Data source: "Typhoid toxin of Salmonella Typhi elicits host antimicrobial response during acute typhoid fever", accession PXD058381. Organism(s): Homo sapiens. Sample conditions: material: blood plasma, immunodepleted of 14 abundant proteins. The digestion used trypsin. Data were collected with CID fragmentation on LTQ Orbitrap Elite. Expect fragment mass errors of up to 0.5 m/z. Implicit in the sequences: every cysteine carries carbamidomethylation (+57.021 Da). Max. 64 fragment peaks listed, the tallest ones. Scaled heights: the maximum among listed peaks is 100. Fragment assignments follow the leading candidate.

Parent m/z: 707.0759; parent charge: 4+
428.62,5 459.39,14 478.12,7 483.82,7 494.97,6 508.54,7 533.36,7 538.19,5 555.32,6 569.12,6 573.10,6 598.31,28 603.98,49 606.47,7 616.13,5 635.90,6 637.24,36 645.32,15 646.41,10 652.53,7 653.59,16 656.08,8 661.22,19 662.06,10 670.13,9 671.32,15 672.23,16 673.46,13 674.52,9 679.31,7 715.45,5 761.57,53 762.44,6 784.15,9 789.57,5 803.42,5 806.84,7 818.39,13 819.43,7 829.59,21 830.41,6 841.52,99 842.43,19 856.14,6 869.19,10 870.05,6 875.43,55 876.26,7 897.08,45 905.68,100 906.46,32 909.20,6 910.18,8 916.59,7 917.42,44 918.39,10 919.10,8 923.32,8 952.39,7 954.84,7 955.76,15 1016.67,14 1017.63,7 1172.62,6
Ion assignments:
- b9^2, 459.39
- y10^2 or y15^3, 603.98
- y16^3, 637.24
- y17^3, 670.13
- b7-18, 671.32
- b7-17, 672.23
- y13^2, 761.57
- y6, 789.57
- b8, 818.39
- b8+i, 819.43
- y14^2, 841.52
- y23^3, 875.43
- y15^2, 905.68
- b9, 917.42
- b9+i, 918.39
- b10, 1016.67
- b10+i, 1017.63
Sequence: TTGGKDEEVVQCLSDGWSSQPTCRK - 0.99
PTMs: only the fixed ones
Theoretical neutral mass: 2824.2756 Da
Precursor mass error: -0.4 ppm
Share of listed intensity explained: 53%
Bond coverage: 7 of 24
Species: Homo sapiens
Measured neutral mass: 2824.274 Da
Order taken from the database: G3-E8, L13-S19, Q20-K25